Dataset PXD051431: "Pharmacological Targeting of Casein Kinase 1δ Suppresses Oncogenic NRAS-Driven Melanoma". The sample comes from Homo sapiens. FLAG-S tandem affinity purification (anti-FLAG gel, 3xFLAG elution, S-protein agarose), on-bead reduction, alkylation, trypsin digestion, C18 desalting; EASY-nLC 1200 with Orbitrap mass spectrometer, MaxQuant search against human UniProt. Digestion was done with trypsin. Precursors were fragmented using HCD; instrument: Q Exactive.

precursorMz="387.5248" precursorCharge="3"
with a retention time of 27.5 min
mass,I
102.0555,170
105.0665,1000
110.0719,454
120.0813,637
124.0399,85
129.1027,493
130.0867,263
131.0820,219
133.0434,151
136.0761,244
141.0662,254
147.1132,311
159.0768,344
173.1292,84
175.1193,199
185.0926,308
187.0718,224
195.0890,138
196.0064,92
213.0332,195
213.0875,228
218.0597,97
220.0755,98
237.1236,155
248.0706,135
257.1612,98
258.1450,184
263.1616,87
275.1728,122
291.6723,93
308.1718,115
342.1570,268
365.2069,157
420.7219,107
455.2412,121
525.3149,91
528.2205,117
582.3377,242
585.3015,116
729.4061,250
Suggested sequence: (+26)-DAVTYTEHAK
P(correct): 30%
Other possibilities: SAGAADNVAAGEK 15%; another sequence or form 55%
Fragment ions, assuming the first: 147.11 is y1+ | 585.30 is y5+ | 213.09 is b2+ | 129.10 is y1-H2O+ | 130.09 is y1-NH3+ | 185.09 is a2+ | 102.06 is Imm-E | 110.07 is Imm-H | 136.08 is Imm-Y